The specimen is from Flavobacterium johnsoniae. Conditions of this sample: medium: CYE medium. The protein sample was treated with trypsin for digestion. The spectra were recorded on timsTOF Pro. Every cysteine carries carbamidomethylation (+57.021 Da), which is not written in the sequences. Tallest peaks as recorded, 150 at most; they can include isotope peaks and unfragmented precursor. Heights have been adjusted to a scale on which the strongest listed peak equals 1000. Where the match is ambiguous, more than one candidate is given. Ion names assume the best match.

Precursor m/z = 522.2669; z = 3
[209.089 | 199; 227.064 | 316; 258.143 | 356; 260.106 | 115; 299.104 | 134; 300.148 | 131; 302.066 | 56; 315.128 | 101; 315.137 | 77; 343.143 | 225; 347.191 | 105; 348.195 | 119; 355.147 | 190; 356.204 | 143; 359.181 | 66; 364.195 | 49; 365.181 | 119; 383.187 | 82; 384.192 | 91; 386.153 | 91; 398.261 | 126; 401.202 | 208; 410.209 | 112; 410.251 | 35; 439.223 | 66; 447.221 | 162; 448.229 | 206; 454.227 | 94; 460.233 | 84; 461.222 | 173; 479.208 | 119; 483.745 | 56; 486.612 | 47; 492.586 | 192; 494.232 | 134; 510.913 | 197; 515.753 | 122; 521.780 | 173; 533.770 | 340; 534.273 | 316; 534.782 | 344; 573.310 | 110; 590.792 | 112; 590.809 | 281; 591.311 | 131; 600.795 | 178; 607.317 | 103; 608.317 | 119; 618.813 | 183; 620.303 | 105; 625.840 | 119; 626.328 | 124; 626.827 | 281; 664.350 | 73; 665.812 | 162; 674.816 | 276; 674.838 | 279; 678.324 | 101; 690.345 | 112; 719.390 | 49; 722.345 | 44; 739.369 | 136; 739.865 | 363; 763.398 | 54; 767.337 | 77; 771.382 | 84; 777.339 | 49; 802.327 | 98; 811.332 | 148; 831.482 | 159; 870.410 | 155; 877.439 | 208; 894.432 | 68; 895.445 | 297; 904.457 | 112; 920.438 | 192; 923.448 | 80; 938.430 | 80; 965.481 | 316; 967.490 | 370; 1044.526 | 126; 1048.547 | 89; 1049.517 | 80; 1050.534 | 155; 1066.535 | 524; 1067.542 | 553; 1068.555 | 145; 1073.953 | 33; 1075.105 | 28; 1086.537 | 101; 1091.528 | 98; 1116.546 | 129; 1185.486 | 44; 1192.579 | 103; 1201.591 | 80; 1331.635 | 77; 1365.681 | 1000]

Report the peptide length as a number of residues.
14 amino acid residues.

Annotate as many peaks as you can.
- 347.191: y3 +AEK
- 607.317: y5 +PY
- 763.398: y6 +R
- 894.432: y7 +M
- 965.481: y8 +A
- 1066.535: y9 +T
- 533.770: y9++
- 625.840: y11++ +AI
- 1365.681: y12 +D
- 315.128: b3 +AQD
- 258.143: y2-H2O
- 877.439: y7-NH3
- 439.223: y7-NH3++
- 1049.517: y9-NH3
- 674.838: y12-NH3++
- 600.795: b11-H2O++
- 401.202: int DAIT
- 460.233: int TAMR
- 534.273: y9++ M+1
- 1067.542: y9 M+1

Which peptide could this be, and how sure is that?
AQDAITAMRPYAEK, near certain, 99%

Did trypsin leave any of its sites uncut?
The peptide contains none.

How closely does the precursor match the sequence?
Error in ppm: +4.7 (calculated m/z 522.2645).